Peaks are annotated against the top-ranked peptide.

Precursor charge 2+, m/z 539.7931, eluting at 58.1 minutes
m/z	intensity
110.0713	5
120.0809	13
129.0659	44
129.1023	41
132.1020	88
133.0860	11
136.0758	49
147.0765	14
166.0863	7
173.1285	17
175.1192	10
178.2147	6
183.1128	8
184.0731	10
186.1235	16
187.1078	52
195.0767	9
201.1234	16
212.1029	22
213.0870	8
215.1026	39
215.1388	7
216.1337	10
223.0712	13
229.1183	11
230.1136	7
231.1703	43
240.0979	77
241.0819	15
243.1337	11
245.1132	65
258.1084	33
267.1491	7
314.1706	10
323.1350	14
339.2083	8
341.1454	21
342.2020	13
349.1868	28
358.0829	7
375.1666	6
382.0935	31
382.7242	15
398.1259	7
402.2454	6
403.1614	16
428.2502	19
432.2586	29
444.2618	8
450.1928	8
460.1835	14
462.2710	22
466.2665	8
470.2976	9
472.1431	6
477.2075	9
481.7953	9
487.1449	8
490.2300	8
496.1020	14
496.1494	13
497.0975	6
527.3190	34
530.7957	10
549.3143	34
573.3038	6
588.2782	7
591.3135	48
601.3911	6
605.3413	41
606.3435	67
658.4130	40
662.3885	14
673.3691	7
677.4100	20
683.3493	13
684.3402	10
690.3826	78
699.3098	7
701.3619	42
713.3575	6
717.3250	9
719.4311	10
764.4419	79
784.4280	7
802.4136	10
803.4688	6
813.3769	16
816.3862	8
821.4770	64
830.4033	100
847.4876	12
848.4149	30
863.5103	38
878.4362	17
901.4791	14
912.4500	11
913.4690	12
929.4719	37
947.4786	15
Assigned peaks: 132.1020 y1, 231.1703 y2, 601.3911 y5, 658.4130 y6, 821.4770 y7, 258.1084 b2, 848.4149 b7, 947.4786 b8, 342.2020 y3-H2O, 803.4688 y7-H2O, 466.2665 y8-H2O(2+), 240.0979 b2-H2O, 241.0819 b2-NH3, 403.1614 b3-H2O, 460.1835 b4-H2O, 588.2782 b5-H2O, 701.3619 b6-H2O, 830.4033 b7-H2O, 929.4719 b8-H2O, 230.1136 a2, 349.1868 int. YGK, 428.2502 int. GKIE, 462.2710 int. YGKI, 470.2976 int. KIEV, 136.0758 imm(Y)
Hits:
  EQYGKIEVI [0.99]
Mods: none
Elemental formula: C49H79N11O16
Calculated mass: 1077.5706 Da
Mass error: +0.9 ppm
Probable co-eluting peptide: DVVSKFLNR (2+), giving 175.1192 y1, 215.1026 b2, 314.1706 b3, 402.2454 y3, 549.3143 y4, 677.4100 y5, 764.4419 y6, 863.5103 y7

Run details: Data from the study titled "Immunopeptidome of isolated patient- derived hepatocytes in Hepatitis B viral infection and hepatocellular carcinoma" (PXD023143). This sample is of Homo sapiens origin. Sample conditions: extract: HLA-I bound peptides (immunoprecipitation). Digestion: none; peptides measured without protease treatment. Acquired on Orbitrap Fusion Lumos with HCD.